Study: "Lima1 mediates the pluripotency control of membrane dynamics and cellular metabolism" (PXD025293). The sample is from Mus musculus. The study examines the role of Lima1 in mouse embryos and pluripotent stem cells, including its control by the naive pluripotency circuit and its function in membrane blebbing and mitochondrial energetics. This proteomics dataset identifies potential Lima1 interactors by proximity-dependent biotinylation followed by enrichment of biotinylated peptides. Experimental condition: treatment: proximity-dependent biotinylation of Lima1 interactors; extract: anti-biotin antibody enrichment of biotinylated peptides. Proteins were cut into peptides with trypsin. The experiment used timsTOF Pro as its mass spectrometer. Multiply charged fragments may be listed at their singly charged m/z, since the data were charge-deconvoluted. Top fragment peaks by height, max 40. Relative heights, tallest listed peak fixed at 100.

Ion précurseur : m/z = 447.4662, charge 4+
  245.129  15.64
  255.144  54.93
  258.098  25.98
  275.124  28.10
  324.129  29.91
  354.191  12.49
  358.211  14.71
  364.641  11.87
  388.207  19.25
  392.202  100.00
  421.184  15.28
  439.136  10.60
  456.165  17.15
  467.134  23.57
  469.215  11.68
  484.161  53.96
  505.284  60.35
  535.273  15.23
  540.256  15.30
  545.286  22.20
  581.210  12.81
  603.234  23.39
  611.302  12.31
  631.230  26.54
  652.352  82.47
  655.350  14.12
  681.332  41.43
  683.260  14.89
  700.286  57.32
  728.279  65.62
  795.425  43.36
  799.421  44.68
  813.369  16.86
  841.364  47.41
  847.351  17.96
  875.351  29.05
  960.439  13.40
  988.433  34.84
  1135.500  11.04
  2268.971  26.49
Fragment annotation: 255.144 (y2) | 392.202 (y3) | 505.284 (y4) | 652.352 (y5) | 799.421 (y6) | 631.230 (b5) | 728.279 (b6) | 364.641 (b6 2+) | 875.351 (b7) | 988.433 (b8) | 1135.500 (b9) | 603.234 (a5) | 700.286 (a6) | 847.351 (a7) | 960.439 (a8) | 245.129 (internal-PF) | 275.124 (internal-HH) | 324.129 (internal-ADH) | 358.211 (internal-PFL) | 388.207 (internal-IHH) | 421.184 (internal-ADHP) | 484.161 (internal-C[Carbamidomethyl]ADH) | 535.273 (internal-FIHH) | 545.286 (internal-FFIH)
Proposed peptides:
1. FC[Carbamidomethyl]ADHPFLFFIHHV	0.99
Modifications: carbamidomethylation on C2
Chemical formula: C88H115N21O18S
Error: -5.2 ppm
Measured neutral mass: 1785.836 Da